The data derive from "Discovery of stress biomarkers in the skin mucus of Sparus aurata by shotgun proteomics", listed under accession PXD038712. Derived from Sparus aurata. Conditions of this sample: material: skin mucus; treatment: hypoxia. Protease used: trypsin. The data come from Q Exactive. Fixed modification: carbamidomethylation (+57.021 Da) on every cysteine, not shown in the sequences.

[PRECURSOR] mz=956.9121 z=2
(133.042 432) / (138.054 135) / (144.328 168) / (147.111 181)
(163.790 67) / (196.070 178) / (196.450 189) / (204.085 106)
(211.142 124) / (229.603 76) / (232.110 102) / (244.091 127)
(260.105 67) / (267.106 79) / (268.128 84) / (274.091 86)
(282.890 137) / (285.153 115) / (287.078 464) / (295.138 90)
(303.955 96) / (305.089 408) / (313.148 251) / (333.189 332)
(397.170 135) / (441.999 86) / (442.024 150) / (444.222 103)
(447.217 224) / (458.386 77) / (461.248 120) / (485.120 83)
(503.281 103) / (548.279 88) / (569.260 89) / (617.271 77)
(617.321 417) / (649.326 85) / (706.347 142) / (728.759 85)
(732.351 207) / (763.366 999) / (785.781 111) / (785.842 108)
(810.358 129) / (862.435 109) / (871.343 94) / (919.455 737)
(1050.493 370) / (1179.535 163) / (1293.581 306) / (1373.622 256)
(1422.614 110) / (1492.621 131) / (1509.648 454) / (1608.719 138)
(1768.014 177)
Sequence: GSCVSENEMGVGGTSQWK (confident, 99%)
Chemical formula: C77H121N23O30S2 | Bonds covered: 15 of 17 | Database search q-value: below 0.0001 | Measured neutral mass: 1911.810 Da | Order taken from the database: G1-C3
Assignments: 147.111 = y1 +K, 333.189 = y2 +W, 461.248 = y3 +Q, 548.279 = y4 +S, 649.326 = y5 +T, 706.347 = y6 +G, 763.366 = y7 +G, 862.435 = y8 +V, 919.455 = y9 +G, 1050.493 = y10 +M, 1179.535 = y11 +E, 1293.581 = y12 +N, 1422.614 = y13 +E, 1509.648 = y14 +S, 1608.719 = y15 +V, 305.089 = b3 +GSC, 444.222 = y3-17, 1492.621 = y14-17, 287.078 = b3-18, 232.110 = internal CV-28, 244.091 = internal EN, 260.105 = internal CV, 133.042 = immonium C(cam)